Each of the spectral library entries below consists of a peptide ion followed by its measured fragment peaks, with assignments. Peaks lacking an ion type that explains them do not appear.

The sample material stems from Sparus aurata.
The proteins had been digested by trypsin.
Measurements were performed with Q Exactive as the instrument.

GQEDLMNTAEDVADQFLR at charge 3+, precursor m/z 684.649
158.092   48 = a2
169.061   224 = b2-NH3
173.092   59 = TA internal
175.119   169 = y1
186.087   228 = b2
198.087   79 = NT-H2O internal
201.123   42 = DL-CO internal
216.097   67 = NT internal
227.066   65 = ED-H2O internal
229.118   50 = DL internal
244.092   32 = DQ internal
245.076   112 = ED internal
271.176   47 = y2-NH3
288.202   73 = y2
315.129   88 = b3
316.114   41 = AED internal
358.161   55 = EDL internal
373.133   38 = QED internal
391.160   44 = DQF internal
435.271   165 = y3
543.240   48 = b5
546.302   74 = y4-NH3
563.329   530 = y4
674.279   90 = b6
678.355   360 = y5
749.393   999 = y6
848.461   200 = y7
963.483   276 = y8
1074.524   46 = y9-H2O
1075.507   41 = y9-NH3
1092.531   269 = y9
1186.470   38 = b11-H2O
1264.607   50 = y11
1378.647   54 = y12
ID confidence: secure

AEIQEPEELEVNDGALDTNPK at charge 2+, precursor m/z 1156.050
201.087   354 = b2
242.150   613 = IQ internal
258.107   243 = QE internal
314.170   233 = b3
371.192   393 = EIQ internal
442.229   386 = b4
459.257   284 = y4
571.271   270 = b5
687.366   329 = y6
815.426   613 = y8
926.413   307 = b8
1044.490   279 = y10
1143.562   498 = y11
1272.608   359 = y12
1740.830   999 = y16
ID confidence: secure